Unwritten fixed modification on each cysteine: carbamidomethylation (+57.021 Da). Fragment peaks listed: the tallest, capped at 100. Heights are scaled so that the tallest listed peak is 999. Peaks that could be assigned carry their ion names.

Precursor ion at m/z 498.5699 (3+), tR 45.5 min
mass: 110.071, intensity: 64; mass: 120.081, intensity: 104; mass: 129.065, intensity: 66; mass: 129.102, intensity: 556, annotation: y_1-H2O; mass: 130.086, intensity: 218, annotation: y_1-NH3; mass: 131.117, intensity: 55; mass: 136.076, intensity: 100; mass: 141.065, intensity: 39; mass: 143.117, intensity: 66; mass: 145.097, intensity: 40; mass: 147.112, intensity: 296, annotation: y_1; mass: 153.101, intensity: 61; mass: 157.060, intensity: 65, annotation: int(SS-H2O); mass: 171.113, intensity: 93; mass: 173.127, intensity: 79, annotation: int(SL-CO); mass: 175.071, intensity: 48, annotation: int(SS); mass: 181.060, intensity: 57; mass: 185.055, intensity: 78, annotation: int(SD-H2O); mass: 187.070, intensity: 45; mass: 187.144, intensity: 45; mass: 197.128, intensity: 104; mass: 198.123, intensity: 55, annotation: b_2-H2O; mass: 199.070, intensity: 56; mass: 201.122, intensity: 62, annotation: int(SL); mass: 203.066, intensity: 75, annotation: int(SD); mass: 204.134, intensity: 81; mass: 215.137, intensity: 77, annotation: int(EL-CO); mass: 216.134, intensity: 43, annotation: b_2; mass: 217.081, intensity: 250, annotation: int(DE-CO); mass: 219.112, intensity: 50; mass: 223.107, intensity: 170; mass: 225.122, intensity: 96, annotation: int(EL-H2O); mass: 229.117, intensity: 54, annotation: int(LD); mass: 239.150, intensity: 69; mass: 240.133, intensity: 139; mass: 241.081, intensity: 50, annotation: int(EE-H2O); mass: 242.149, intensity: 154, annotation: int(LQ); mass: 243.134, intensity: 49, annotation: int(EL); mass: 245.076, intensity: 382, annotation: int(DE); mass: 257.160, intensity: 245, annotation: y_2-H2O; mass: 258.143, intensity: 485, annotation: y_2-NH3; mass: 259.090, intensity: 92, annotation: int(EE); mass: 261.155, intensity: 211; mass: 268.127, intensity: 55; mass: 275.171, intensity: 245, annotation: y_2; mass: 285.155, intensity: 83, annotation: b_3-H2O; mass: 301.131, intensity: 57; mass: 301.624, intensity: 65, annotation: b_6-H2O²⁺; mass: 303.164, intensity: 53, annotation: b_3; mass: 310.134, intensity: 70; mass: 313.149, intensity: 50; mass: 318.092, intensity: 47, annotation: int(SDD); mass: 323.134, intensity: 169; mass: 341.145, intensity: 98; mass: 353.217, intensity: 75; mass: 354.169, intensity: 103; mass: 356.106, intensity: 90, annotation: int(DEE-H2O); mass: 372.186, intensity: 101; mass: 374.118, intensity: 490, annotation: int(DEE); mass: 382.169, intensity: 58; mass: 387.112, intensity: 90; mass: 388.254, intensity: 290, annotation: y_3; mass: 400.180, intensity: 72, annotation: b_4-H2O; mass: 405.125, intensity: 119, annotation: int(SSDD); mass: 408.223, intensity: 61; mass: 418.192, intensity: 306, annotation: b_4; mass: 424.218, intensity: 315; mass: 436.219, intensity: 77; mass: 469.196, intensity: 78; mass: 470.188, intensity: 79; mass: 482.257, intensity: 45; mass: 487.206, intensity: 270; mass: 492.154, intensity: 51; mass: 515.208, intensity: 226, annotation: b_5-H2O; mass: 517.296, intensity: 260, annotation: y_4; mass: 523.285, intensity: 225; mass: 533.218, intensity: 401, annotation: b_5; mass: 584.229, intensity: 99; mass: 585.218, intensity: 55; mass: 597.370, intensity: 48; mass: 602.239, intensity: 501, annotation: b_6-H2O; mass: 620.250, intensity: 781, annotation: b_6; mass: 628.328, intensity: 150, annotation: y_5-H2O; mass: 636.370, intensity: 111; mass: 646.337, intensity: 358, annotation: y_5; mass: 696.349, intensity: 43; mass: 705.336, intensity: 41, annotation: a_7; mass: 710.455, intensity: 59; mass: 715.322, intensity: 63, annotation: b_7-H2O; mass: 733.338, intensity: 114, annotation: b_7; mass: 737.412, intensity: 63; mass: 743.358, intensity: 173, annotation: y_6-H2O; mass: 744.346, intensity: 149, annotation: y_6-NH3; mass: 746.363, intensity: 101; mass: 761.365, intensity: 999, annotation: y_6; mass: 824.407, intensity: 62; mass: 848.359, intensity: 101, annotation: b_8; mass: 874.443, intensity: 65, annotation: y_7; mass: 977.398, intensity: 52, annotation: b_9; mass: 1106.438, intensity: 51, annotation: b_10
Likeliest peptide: KSSDDSLDEELQK (confidence 99%)
Mods: none
Formula: C60H100N16O28
Theoretical neutral mass: 1492.6893 Da
Precursor error: -1.0 ppm
Protein: Uncharacterized protein (MEDL_12583, A0A8S3QXK3)
Taxon: Mytilus edulis
Order not fixed by the main ion series: K1-S2

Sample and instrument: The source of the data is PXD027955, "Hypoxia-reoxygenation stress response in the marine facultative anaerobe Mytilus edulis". The analysed material came from Mytilus edulis. Experimental condition: material: digestive gland mitochondria; extract: phosphoprotein enrichment; treatment: hypoxia-reoxygenation (10 min anoxia, 15 min reoxygenation). Digestion protease: trypsin. Acquisition instrument: Q Exactive.